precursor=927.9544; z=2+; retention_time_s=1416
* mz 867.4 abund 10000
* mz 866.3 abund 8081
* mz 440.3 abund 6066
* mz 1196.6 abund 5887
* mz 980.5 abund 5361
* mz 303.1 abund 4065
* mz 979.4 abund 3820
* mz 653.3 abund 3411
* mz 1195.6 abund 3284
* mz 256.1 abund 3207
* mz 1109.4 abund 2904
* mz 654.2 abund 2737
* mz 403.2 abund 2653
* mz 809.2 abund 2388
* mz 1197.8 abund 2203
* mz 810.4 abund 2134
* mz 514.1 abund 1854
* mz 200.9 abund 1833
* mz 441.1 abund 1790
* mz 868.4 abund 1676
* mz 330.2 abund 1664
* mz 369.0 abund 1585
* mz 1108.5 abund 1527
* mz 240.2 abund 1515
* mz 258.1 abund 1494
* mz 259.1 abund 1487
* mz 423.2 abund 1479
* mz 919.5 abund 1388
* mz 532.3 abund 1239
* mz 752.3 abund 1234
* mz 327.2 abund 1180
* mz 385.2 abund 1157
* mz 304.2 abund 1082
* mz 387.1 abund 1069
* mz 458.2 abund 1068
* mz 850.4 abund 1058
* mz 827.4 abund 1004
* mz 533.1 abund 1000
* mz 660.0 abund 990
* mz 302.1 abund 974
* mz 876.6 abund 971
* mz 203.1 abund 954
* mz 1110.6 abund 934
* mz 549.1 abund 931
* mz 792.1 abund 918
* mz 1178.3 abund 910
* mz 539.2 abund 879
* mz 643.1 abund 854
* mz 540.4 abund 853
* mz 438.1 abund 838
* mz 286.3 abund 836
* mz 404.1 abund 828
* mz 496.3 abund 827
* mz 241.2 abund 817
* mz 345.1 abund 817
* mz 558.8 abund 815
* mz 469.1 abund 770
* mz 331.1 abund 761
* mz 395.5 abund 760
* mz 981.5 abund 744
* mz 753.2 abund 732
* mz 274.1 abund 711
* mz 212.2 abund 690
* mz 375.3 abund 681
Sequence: TTAEEQSEIGGVNVHQR 99%
Modifications: none
Chemical formula: C75H123N25O30
Precursor error: +4.0 ppm
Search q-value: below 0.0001
Observed mass: 1853.894 Da
Residues the ladder does not order: Q16-R17
Identified fragments: 203.1 b2, 256.1 b3-H2O, 274.1 b3, 303.1 y2, 375.3 a4, 385.2 b4-H2O, 403.2 b4, 404.1 b4 13C, 423.2 y3-NH3, 440.3 y3, 441.1 y3 13C, 514.1 b5-H2O, 532.3 b5, 539.2 y4, 643.1 b6-NH3, 653.3 y5, 660.0 b6, 752.3 y6, 753.2 y6 13C, 809.2 y7, 866.3 y8, 979.4 y9, 1108.5 y10, 1195.6 y11

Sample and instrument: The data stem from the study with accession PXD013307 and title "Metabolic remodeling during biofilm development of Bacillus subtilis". Organism(s): Bacillus subtilis subsp. subtilis NCIB 3610 = ATCC 6051 = DSM 10. Recorded for this sample: strain: NCIB 3610; material: pellicle biofilm cells; time: 32 h. Digestion enzyme: trypsin. MS2 fragmentation method: HCD. Expect fragment mass errors of up to 0.5 m/z.